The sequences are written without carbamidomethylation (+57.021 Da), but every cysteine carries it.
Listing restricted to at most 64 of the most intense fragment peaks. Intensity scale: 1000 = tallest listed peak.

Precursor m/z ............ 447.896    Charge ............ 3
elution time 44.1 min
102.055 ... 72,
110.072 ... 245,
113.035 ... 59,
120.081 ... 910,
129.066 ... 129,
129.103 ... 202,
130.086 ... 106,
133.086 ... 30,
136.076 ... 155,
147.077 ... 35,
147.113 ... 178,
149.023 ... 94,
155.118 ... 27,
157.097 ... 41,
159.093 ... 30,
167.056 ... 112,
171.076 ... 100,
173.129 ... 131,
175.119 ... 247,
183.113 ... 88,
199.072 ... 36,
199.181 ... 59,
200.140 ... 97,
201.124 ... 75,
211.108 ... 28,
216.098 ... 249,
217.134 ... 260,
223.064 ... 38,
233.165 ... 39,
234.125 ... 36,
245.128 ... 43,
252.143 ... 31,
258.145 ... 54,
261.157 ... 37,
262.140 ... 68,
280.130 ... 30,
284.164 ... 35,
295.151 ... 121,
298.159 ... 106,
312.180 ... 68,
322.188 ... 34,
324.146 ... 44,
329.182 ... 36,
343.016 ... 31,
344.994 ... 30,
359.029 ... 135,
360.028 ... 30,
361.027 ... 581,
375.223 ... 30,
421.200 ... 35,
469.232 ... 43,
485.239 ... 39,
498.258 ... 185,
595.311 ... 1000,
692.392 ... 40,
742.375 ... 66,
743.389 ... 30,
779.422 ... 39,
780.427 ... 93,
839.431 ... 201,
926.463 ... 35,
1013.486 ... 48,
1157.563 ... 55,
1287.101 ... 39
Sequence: TNLSSPFPWHR
Match probability: 99%
Alternative assignments: -
Modifications: none | Molecular formula: C62H88N18O16 | Matched intensity: 58% | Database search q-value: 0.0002 | Precursor neutral mass: 1340.666 Da | Stretches of unproven order: T1-N2
Fragment matches:
m/z 175.119: y1
m/z 312.180: y2
m/z 498.258: y3
m/z 595.311: y4
m/z 298.159: y4 2+
m/z 742.375: y5
m/z 839.431: y6
m/z 926.463: y7
m/z 1013.486: y8
m/z 216.098: b2
m/z 329.182: b3
m/z 295.151: y2-NH3
m/z 199.072: b2-NH3
m/z 485.239: b5-H2O
m/z 173.129: int(LS-CO)
m/z 183.113: int(LS-H2O)
m/z 201.124: int(LS)
m/z 217.134: int(PF-CO)
m/z 245.128: int(PF)
m/z 324.146: int(WH)
m/z 421.200: int(PWH)
m/z 110.072: H immonium
m/z 120.081: F immonium
m/z 159.093: W immonium

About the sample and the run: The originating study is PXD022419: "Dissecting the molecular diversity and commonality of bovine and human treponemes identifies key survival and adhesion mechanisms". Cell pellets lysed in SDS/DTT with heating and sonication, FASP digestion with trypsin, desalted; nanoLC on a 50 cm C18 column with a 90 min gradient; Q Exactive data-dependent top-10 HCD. Recorded for this sample: organism: Treponema pedis; material: cell pellet. Protease used: trypsin. The experiment used Q Exactive as its mass spectrometer.